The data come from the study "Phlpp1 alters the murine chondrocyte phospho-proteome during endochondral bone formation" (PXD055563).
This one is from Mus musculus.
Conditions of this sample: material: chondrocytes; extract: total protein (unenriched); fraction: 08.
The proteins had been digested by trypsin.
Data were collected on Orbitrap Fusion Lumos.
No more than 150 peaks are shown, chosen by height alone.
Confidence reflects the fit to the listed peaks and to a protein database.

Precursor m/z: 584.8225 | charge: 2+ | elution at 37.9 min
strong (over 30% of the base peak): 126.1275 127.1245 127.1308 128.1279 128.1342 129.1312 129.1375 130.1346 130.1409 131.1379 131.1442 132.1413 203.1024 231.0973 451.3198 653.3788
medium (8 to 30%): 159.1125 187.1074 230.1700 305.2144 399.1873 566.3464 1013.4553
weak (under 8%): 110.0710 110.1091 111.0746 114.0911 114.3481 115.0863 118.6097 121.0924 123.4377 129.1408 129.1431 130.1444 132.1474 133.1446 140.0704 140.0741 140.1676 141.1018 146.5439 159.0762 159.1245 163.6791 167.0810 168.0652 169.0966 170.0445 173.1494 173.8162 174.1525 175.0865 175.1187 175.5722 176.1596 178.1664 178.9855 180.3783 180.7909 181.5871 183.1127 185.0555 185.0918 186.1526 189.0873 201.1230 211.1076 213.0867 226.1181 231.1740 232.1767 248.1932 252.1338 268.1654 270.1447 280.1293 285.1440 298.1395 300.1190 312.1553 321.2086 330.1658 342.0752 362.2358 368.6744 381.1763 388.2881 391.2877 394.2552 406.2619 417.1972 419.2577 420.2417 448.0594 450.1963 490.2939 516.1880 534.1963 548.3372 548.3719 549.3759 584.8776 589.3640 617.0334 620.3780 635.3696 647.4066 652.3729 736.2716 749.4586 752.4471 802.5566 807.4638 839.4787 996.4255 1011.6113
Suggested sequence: TEVSVSDK(+304.21) [99%]
PTMs: a TMTpro tag on K8
Elemental formula: C43[13C]7H86N10[15N]2O19
Mass error: -0.3 ppm
Explained intensity: 86%
Cleavages seen: 6 of 7
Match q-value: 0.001
Stretches of unproven order: T1-E2
Peak annotations: 451.3198 y1, 566.3464 y2, 653.3788 y3, 752.4471 y4, 839.4787 y5, 420.2417 y5 2+, 231.0973 b2, 330.1658 b3, 417.1972 b4, 548.3372 y2-H2O, 635.3696 y3-H2O, 213.0867 b2-H2O, 312.1553 b3-H2O, 399.1873 b4-H2O, 203.1024 a2, 159.1125 VS-CO internal, 169.0966 VS-H2O internal, 187.1074 VS internal, 305.2144 tag ion, 126.1275 reporter ion, 127.1245 reporter ion, 127.1308 reporter ion, 128.1279 reporter ion, 128.1342 reporter ion, 129.1312 reporter ion, 129.1375 reporter ion, 129.1408 reporter ion, 129.1431 reporter ion, 130.1346 reporter ion, 130.1409 reporter ion, 130.1444 reporter ion, 131.1379 reporter ion, 131.1442 reporter ion, 132.1413 reporter ion, 132.1474 reporter ion, 133.1446 reporter ion